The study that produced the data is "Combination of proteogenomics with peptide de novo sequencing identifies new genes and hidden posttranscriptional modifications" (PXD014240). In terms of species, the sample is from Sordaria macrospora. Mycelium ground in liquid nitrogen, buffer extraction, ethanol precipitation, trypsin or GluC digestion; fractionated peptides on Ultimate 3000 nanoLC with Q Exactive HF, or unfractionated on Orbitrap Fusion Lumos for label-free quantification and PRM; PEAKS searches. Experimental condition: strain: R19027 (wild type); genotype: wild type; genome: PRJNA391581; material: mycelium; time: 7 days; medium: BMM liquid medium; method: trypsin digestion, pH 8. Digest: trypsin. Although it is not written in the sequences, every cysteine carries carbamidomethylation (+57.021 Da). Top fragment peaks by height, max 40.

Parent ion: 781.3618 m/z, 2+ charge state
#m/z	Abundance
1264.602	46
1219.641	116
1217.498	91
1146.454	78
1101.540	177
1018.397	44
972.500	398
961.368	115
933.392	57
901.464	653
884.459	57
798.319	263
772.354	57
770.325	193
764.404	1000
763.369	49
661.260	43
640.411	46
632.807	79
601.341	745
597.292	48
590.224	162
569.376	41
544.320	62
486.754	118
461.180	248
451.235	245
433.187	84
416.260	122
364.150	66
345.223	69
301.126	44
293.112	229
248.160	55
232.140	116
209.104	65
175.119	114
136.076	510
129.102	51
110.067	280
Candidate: (pyro)-QWYEAHYGQALGR, secure
PTMs: cyclisation to pyroglutamate on the N-terminus | Chemical formula: C72H96N20O20 | Calculated monoisotopic mass: 1560.7110 Da | Intensity explained: 87% | Backbone bonds with an ion: 11 of 12 | Protein: 40S ribosomal protein S8 (SMACR_06264, A0A8S8ZEW7) | Residues: 111-123 | Organism: Sordaria macrospora
Fragment assignments:
* 175.119 = y1+
* 232.140 = y2+
* 345.223 = y3+
* 416.260 = y4+
* 544.320 = y5+
* 601.341 = y6+
* 764.404 = y7+
* 901.464 = y8+
* 451.235 = y8++
* 972.500 = y9+
* 486.754 = y9++
* 1101.540 = y10+
* 1264.602 = y11+
* 632.807 = y11++
* 461.180 = b3+
* 590.224 = b4+
* 661.260 = b5+
* 798.319 = b6+
* 1018.397 = b8+
* 1146.454 = b9+
* 1217.498 = b10+
* 433.187 = a3+
* 770.325 = a6+
* 772.354 = parent-H2O++
* 209.104 = internal-AH
* 293.112 = internal-YE
* 301.126 = internal-HY
* 364.150 = internal-YEA
* 136.076 = immonium Y